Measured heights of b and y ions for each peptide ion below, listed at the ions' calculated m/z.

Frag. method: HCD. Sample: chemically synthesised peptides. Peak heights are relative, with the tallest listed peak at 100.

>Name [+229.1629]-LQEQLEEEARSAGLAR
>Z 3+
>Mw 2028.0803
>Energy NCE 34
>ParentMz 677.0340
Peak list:
[175.119,57] y1; [343.254,14] b1; [401.238,100] y8^2;
[465.759,29] y9^2; [530.281,43] y10^2; [574.331,14] y6;
[728.414,14] b4; [927.992,14] b15^2

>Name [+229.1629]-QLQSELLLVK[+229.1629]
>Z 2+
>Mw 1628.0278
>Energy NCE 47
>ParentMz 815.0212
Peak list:
[358.229,100] b1; [376.276,38] y1; [471.313,36] b2;
[475.344,19] y2; [588.428,13] y3; [599.371,35] b3;
[686.403,20] b4; [701.512,5] y4; [814.596,3] y5;
[815.446,60] b5; [928.530,24] b6; [1030.671,1] y7;
[1041.614,8] b7; [1154.698,2] b8

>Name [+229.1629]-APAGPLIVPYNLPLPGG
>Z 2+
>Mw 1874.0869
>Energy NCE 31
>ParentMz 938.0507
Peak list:
[230.114,100] y3; [301.207,4] b1; [343.198,1] y4;
[440.250,12] y5; [469.297,2] b3; [526.319,3] b4;
[553.334,2] y6; [736.456,8] b6; [849.540,21] b7;
[927.493,2] y9; [948.608,48] b8; [1208.724,1] b10;
[1322.767,5] b11; [1435.851,7] b12; [1645.988,3] b14

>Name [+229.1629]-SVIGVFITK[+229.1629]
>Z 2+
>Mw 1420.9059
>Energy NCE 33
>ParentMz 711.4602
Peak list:
[317.202,61] b1; [376.276,47] y1; [416.271,100] b2;
[477.323,60] y2; [529.355,75] b3; [586.376,41] b4;
[590.407,32] y3; [685.445,56] b5; [737.476,56] y4;
[832.513,22] b6; [836.544,11] y5; [893.566,46] y6;
[945.597,14] b7; [1006.650,25] y7; [1046.645,6] b8;
[1105.718,9] y8

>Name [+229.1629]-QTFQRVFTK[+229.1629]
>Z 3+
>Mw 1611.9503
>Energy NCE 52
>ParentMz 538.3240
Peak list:
[120.081,100] imm. F; [358.229,55] b1; [376.276,33] y1;
[445.756,5] b5^2; [459.276,53] b2; [477.323,26] y2;
[606.345,19] b3; [624.392,18] y3; [723.460,5] y4;
[734.403,13] b4

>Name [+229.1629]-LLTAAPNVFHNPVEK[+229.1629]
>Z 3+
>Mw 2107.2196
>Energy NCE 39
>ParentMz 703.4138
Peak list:
[343.254,12] b1; [351.223,3] y4^2; [376.276,24] y1;
[408.245,1] y5^2; [456.338,9] b2; [476.774,5] y6^2;
[505.318,37] y2; [557.386,11] b3; [604.387,9] y3;
[628.423,28] b4; [647.379,6] b10^2; [699.460,82] b5;
[701.440,100] y4; [704.401,12] b11^2; [705.391,5] y10^2;
[815.482,24] y5; [910.556,25] b7; [952.541,6] y6;
[1009.624,15] b8; [1099.610,2] y7; [1156.693,14] b9

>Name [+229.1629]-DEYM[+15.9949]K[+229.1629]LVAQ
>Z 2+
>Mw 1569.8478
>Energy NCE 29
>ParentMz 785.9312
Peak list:
[147.076,9] y1; [218.114,8] y2; [345.197,30] b1;
[474.240,24] b2; [571.302,15] b5^2; [613.836,14] y8^2;
[627.844,55] b6^2; [637.303,11] b3; [677.378,100] b7^2;
[712.897,68] b8^2; [784.339,2] b4; [787.524,7] y5;
[1097.623,3] y7; [1226.665,2] y8; [1353.749,3] b7

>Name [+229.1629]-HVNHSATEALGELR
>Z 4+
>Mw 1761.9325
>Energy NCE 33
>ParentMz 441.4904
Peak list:
[175.119,17] y1; [288.203,39] y2; [294.179,5] y5^2;
[359.203,15] b4^2; [367.229,13] b1; [394.219,8] y7^2;
[402.719,22] b5^2; [417.246,8] y3; [438.238,22] b6^2;
[466.298,4] b2; [474.267,100] y4; [480.261,24] y9^2;
[488.762,16] b7^2; [530.281,4] b13^3; [553.283,33] b8^2;
[580.340,11] b3; [587.351,20] y5; [588.802,17] b9^2;
[658.388,3] y6; [717.399,6] b4; [804.431,4] b5

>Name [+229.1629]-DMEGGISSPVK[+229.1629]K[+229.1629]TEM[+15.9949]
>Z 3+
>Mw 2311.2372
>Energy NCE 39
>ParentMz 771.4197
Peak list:
[166.053,4] y1; [345.197,100] b1; [476.238,30] b2;
[605.280,38] b3; [662.302,16] b4; [719.323,65] b5;
[780.429,12] b11^2; [832.407,25] b6; [919.439,19] b7;
[1006.471,16] b8; [1103.524,4] b9; [1202.592,7] b10